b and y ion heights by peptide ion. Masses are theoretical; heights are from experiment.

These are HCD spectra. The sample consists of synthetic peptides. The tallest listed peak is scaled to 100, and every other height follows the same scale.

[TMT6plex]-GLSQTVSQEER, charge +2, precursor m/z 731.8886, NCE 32
175.119 <74%> y1
287.192 <25%> b1
304.162 <100%> y2
400.276 <35%> b2
433.204 <7%> y3
487.308 <19%> b3
561.263 <5%> y4
615.366 <23%> b4
648.295 <18%> y5
716.414 <39%> b5
747.363 <12%> y6
815.482 <56%> b6
848.411 <18%> y7
902.514 <20%> b7
976.469 <12%> y8
1030.573 <17%> b8
1063.501 <36%> y9
1159.616 <56%> b9
1176.585 <14%> y10
1288.658 <40%> b10

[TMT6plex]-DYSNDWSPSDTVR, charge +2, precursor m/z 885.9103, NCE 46
175.119 <77%> y1
274.187 <14%> y2
345.197 <90%> b1
375.235 <61%> y3
490.262 <5%> y4
508.260 <21%> b2
577.294 <7%> y5
595.292 <17%> b3
674.347 <19%> y6
709.335 <17%> b4
761.379 <9%> y7
824.362 <100%> b5
947.458 <27%> y8
1010.442 <8%> b6
1097.474 <6%> b7
1426.623 <4%> y12

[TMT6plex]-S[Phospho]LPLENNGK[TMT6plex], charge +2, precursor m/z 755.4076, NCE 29
376.276 <17%> y1
397.169 <62%> b1
433.297 <18%> y2
500.785 <16%> y7 2+
510.253 <15%> b2
547.340 <14%> y3
557.327 <2%> y8 2+
607.305 <1%> b3
720.389 <8%> b4
790.426 <16%> y5
849.432 <9%> b5
903.510 <6%> y6
963.475 <3%> b6
1000.562 <100%> y7
1077.518 <2%> b7
1113.646 <25%> y8
1134.539 <2%> b8

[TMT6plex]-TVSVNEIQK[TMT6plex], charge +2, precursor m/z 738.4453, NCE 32
331.218 <98%> b1
376.276 <86%> y1
430.286 <84%> b2
504.334 <87%> y2
517.318 <72%> b3
616.387 <47%> b4
617.418 <59%> y3
730.430 <84%> b5
746.461 <26%> y4
859.472 <100%> b6
860.504 <98%> y5
959.572 <34%> y6
972.556 <67%> b7
1046.604 <99%> y7
1100.615 <44%> b8
1145.673 <59%> y8

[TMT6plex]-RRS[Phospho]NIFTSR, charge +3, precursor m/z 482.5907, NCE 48
175.119 <100%> y1
193.639 <5%> b1 2+
262.151 <21%> y2
271.690 <8%> b2 2+
363.199 <32%> y3
386.271 <18%> b1
412.211 <4%> b4 2+
510.267 <47%> y4
623.351 <12%> y5
737.394 <7%> y6

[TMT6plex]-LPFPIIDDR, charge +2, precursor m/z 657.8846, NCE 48
175.119 <86%> y1
290.146 <100%> y2
343.254 <49%> b1
405.173 <7%> y3
440.307 <9%> b2
518.257 <7%> y4
587.375 <36%> b3
631.341 <3%> y5
684.428 <1%> b4
728.394 <13%> y6
797.512 <2%> b5
875.462 <4%> y7
972.515 <16%> y8

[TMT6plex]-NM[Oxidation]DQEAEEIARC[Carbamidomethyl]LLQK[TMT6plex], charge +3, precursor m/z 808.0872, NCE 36
344.213 <25%> b1
376.276 <100%> y1
504.334 <42%> y2
606.275 <17%> b3
615.881 <42%> y8 2+
617.418 <42%> y3
680.403 <42%> y9 2+
730.502 <17%> y4
780.443 <50%> y11 2+
844.964 <8%> y12 2+
863.377 <17%> b5
890.533 <33%> y5
908.993 <83%> y13 2+
966.507 <25%> y14 2+
1063.456 <8%> b7
1192.499 <17%> b8

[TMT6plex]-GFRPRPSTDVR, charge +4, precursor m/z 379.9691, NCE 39
175.119 <30%> y1
195.111 <2%> y3 2+
274.187 <100%> y2
281.843 <2%> b5 3+
287.192 <14%> b1
295.684 <20%> b3 2+
314.194 <3%> b6 3+
344.211 <2%> b4 2+
376.887 <2%> b8 3+
389.214 <9%> y3
415.230 <19%> b9 3+
434.260 <9%> b2
464.254 <5%> y8 2+
490.262 <4%> y4
577.294 <4%> y5
674.347 <5%> y6
687.414 <1%> b4

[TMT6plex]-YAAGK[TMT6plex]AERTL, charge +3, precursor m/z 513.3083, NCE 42
132.102 <23%> y1
233.150 <24%> y2
389.251 <41%> y3
393.234 <64%> b1
464.271 <63%> b2
475.297 <100%> b5 2+
502.309 <9%> y7 2+
510.816 <80%> b6 2+
518.293 <10%> y4
535.308 <24%> b3
537.827 <23%> y8 2+
573.346 <48%> y9 2+
575.337 <87%> b7 2+
589.330 <23%> y5
592.329 <13%> b4
1003.610 <5%> y7
1074.647 <7%> y8
1145.684 <10%> y9

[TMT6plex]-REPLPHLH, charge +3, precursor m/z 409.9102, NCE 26
156.077 <64%> y1
193.639 <2%> b1 2+
258.161 <4%> b2 2+
269.161 <10%> y2
363.229 <4%> b4 2+
411.755 <17%> b5 2+
480.285 <100%> b6 2+
503.272 <6%> y4
536.827 <47%> b7 2+
713.409 <2%> y6
725.451 <6%> b4
822.503 <2%> b5
959.562 <3%> b6

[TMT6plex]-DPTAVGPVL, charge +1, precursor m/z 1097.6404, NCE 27
328.223 <2%> y3
345.197 <24%> b1
385.245 <4%> y4
442.250 <2%> b2
484.313 <2%> y5
543.298 <10%> b3
614.335 <42%> b4
713.403 <100%> b5
753.451 <19%> y8
770.425 <38%> b6
867.477 <2%> b7
966.546 <26%> b8